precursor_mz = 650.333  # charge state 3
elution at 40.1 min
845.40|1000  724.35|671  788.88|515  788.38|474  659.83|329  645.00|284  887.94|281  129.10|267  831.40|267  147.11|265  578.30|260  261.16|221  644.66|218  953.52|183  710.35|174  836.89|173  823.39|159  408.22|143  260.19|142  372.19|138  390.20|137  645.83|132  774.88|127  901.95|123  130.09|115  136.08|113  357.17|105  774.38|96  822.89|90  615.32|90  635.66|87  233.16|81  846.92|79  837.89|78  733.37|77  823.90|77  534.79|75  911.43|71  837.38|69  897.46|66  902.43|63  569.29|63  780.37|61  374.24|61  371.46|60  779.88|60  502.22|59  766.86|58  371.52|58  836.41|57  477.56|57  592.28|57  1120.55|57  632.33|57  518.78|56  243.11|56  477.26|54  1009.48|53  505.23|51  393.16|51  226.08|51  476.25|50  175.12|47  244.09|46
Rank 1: RTPGRPTSSQSYEQNIK (prob. 0.99)
Mods: none
Molecular formula: C81H133N27O29
Calculated monoisotopic mass: 1947.9763 Da
Matched intensity: 60%
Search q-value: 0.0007
Source protein: Eukaryotic translation initiation factor 4E type 2 (EIF4E2, O60573)
Taxon: Homo sapiens
Observed mass: 1947.977 Da
Stretches of unproven order: R1-T7
Peaks accounted for: {"147.11": "y1", "260.19": "y2", "374.24": "y3", "1009.48": "y8", "592.28": "y10++", "534.79": "b10++", "578.30": "b11++", "659.83": "b12++", "724.35": "b13++", "788.38": "b14++", "845.40": "b15++", "901.95": "b16++", "129.10": "y1-H2O", "130.09": "y1-NH3", "788.88": "y14-H2O++", "887.94": "y16-H2O++", "569.29": "b11-H2O++", "836.41": "b15-H2O++", "836.89": "b15-NH3++", "644.66": "prec-NH3+++", "243.11": "QN internal", "136.08": "Imm-Y", "645.00": "prec-NH3+++ iso1"}

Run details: The sample analysed here came from Homo sapiens. Conditions of this sample: strain: HEK293T; material: cells; genotype: 3x-FLAG-viperin overexpression; treatment: anti-FLAG pull-down; extract: anti-FLAG immunoprecipitation. Digestion enzyme: trypsin. Measured on Orbitrap Fusion (HCD).